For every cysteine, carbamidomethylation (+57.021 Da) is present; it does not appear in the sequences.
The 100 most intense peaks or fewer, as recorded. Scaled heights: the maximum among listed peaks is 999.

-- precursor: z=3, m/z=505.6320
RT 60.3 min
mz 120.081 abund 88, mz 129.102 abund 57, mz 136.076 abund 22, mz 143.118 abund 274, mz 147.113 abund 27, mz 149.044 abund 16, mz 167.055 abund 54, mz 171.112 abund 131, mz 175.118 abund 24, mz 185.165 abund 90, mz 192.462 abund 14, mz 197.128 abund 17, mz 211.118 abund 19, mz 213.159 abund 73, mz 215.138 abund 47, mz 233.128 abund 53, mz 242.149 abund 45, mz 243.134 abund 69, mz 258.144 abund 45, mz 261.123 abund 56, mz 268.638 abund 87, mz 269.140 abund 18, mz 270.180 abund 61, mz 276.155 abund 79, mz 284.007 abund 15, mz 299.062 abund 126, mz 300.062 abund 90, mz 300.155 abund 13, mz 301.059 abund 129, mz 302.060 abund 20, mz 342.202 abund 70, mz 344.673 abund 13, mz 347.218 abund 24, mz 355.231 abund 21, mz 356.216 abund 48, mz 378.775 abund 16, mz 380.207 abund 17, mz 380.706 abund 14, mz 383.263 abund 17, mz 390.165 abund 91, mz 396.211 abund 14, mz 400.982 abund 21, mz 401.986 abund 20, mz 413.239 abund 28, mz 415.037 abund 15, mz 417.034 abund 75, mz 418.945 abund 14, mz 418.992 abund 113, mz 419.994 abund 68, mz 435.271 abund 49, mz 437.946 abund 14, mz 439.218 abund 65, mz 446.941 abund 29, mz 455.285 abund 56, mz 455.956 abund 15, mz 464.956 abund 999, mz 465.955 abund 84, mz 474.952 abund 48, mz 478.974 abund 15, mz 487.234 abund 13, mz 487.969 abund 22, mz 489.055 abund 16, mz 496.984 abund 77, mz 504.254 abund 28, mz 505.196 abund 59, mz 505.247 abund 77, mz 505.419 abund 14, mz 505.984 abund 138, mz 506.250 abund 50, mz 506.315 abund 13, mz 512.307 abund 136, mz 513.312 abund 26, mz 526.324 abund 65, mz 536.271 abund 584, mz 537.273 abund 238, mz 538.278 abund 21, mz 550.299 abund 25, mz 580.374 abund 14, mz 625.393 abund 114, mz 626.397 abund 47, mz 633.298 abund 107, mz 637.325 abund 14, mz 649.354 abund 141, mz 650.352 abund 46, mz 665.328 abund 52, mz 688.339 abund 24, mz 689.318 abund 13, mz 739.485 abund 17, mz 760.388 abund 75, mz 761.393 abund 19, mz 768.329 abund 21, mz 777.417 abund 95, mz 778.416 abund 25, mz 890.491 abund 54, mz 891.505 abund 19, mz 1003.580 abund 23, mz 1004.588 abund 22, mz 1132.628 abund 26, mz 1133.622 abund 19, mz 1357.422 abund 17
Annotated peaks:
147.113: y1
276.155: y2
439.218: y3
536.271: y4
268.638: y4^2
649.354: y5
777.417: y6
890.491: y7
1003.580: y8
1132.628: y9
171.112: b2
270.180: b3
383.263: b4
512.307: b5
625.393: b6
129.102: y1-18
258.144: y2-18
760.388: y6-17
380.207: y6-18^2
143.118: a2
342.202: VLE internal
355.231: LLQ internal
356.216: LEL internal
390.165: PYE internal
455.285: VLEL internal
136.076: immonium Y
269.140: y4^2+i
380.706: y6-18^2+i
513.312: b5+i
537.273: y4+i
538.278: y4+2i
626.397: b6+i
650.352: y5+i
761.393: y6-17+i
778.416: y6+i
1004.588: y8+i
1133.622: y9+i
Candidate sequences:
- AVVLELLQIPYEK (99%)
Modified residues: none | Molecular formula: C72H119N15O20 | Theoretical neutral mass: 1513.8756 Da | Error: -0.9 ppm | Protein match: Inositol 1,4,5-trisphosphate-gated calcium channel ITPR1 (ITPR1, Q14643) | Location: 1222-1234 | Precursor neutral mass: 1513.874 Da | Residues the ladder does not order: A1-V2

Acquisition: The biological material was derived from Homo sapiens. Which fragmentation method? HCD.